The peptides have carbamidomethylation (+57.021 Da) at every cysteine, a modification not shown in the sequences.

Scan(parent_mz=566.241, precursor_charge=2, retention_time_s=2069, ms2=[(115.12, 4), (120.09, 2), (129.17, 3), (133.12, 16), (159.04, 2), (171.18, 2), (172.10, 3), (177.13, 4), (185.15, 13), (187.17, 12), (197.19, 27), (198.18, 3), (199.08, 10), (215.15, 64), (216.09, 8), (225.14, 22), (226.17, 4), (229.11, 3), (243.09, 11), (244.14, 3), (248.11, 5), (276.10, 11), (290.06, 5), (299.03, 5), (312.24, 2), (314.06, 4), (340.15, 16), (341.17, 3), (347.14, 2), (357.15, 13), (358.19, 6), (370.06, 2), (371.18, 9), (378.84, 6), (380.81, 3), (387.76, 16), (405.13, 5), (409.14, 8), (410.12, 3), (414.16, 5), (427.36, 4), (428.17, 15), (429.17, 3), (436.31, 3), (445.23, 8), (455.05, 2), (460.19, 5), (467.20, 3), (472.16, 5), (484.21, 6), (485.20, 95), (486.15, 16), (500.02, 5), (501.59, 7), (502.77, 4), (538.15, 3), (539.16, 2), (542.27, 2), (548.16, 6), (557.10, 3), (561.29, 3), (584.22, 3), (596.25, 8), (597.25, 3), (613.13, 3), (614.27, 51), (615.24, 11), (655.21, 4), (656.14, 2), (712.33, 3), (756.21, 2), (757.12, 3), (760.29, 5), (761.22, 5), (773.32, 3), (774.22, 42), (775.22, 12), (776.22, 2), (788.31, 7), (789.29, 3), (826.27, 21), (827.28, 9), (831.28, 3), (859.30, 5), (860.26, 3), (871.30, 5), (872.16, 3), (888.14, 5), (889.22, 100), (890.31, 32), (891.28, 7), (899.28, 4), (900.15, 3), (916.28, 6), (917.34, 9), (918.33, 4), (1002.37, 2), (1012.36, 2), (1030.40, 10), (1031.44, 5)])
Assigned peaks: 185.15 -> y1 | 371.18 -> y2 | 428.17 -> y3 | 485.20 -> y4 | 614.27 -> y5 | 774.22 -> y6 | 387.76 -> y6^2+ | 889.22 -> y7 | 1002.37 -> y8 | 243.09 -> b2 | 761.22 -> b7 | 596.25 -> y5-18 | 871.30 -> y7-18 | 225.14 -> b2-18 | 340.15 -> b3-18 | 215.15 -> a2 | 159.04 -> imm W | 429.17 -> y3 isotope | 486.15 -> y4 isotope | 615.24 -> y5 isotope | 775.22 -> y6 isotope | 872.16 -> y7-18 isotope | 890.31 -> y7 isotope
Likeliest peptide: ELDCEGGWR[Label:13C(6)15N(4)]
Match probability: 99%
Calculated mass: 1130.4690 Da | Explained intensity: 58% | Precursor neutral mass: 1130.467 Da | Order not shown by the fragments: none

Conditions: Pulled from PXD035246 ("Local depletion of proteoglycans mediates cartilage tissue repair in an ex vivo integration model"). The material is from Sus scrofa domesticus. Conditions of this sample: material: articular cartilage explant; medium: SILAC DMEM with 10% dialyzed FBS, heavy arginine and lysine. The digesting enzyme was trypsin. MS2 spectra: HCD, acquired on Orbitrap Fusion Lumos. Fragment m/z values are accurate only to about 0.5.